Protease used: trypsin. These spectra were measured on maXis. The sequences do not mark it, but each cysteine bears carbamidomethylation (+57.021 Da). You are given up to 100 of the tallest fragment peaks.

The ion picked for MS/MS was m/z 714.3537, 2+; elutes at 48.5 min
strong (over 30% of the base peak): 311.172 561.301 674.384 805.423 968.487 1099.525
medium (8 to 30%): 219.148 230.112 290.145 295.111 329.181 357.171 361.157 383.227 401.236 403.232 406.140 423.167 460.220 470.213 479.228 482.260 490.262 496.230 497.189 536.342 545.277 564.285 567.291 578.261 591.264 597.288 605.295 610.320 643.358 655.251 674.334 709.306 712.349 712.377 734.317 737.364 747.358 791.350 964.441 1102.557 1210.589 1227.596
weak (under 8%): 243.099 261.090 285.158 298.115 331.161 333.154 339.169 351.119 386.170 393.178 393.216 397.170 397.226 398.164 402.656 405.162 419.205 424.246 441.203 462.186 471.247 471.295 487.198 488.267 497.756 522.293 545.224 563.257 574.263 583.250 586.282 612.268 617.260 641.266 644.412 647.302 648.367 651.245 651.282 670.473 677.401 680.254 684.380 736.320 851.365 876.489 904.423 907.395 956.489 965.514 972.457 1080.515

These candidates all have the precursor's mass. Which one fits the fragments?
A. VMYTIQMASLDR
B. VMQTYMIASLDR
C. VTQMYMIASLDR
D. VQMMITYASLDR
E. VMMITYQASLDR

Answer: C (VTQMYMIASLDR).

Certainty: 99%
Fragment ions: 230.112 -> int TQ, 290.145 -> y2, 295.111 -> int MY, 311.172 -> b3-18, 329.181 -> b3, 361.157 -> int TQM, 403.232 -> y3, 423.167 -> int QMY, 460.220 -> b4, 490.262 -> y4, 561.301 -> y5, 605.295 -> y10-18^2, 674.384 -> y6, 736.320 -> b6-18, 805.423 -> y7, 968.487 -> y8, 1099.525 -> y9, 1227.596 -> y10